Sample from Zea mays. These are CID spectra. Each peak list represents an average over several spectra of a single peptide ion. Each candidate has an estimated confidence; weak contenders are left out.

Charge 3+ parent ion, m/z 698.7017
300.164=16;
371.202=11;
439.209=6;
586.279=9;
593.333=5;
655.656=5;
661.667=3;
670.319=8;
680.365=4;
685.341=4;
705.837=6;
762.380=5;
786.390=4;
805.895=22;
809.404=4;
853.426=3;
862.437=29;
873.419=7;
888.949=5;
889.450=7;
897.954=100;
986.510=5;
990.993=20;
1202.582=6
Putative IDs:
1. LWALSLAHSELSTVFYEK: near certain, 99%
Matched intensity: 93%
Cleavages seen: 14 of 17
Matched peaks: 897.954 y16++ | 862.437 y15++ | 805.895 y14++ | 990.993 y17++ | 300.164 b2 | 371.202 b3 | 586.279 y4 | 670.319 y11++ | 873.419 y7 | 889.450 y16-NH3++ | 705.837 y12++ | 439.209 y3 | 1202.582 y10 | 888.949 y16-H2O++ | 986.510 y8 | 762.380 y13++ | 685.341 y5 | 786.390 y6 | 853.426 y15-H2O++